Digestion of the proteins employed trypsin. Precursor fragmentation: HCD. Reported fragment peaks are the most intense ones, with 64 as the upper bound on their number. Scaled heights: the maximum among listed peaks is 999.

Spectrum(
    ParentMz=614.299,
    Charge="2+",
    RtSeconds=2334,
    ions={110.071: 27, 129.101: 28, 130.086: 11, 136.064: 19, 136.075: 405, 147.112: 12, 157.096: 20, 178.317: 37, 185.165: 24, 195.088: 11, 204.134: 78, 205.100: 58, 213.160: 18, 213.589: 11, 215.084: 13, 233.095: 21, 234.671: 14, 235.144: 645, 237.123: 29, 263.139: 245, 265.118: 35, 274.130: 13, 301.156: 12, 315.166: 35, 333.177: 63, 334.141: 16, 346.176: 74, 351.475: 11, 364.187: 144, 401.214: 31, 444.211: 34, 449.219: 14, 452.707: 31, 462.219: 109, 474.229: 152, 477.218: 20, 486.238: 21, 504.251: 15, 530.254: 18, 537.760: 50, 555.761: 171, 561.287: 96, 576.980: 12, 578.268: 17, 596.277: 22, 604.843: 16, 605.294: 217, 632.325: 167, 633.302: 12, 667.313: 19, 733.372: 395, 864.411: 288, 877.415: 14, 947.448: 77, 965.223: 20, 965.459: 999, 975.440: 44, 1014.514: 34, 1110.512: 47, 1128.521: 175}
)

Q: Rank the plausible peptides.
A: VYTMTAVEEGK
Probability correct: 99%
Also possible: none

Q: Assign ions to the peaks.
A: y1 (147.11); y2 (204.13); y3 (333.18); y4 (462.22); y5 (561.29); y6 (632.33); y7 (733.37); y8 (864.41); y9 (965.46); y10 (1128.52); b2 (263.14); b3 (364.19); b5 (596.28); b6 (667.31); y1-H2O (129.10); y1-NH3 (130.09); y3-H2O (315.17); y4-H2O (444.21); y9-H2O (947.45); y9-H2O++ (474.23); y10-H2O (1110.51); y10-H2O++ (555.76); b3-H2O (346.18); b4-H2O (477.22); b5-H2O (578.27); b8-H2O (877.42); a2 (235.14); parent-H2O++ (605.29); internal-TM-CO (205.10); internal-TM-H2O (215.08); internal-TM (233.10); internal-YT-CO (237.12); internal-YT (265.12); internal-TMT (334.14); immonium Y (136.08)

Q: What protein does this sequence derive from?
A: RHTO0S13e02872g1_1 (RHTO0S_13e02872g, A0A061BG60, Rhodotorula toruloides), residues 296 to 306; it is shared, with other genes numbering 1.

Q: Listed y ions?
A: y1, y2, y3, y4, y5, y6, y7, y8, y9 and y10.

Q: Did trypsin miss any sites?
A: None.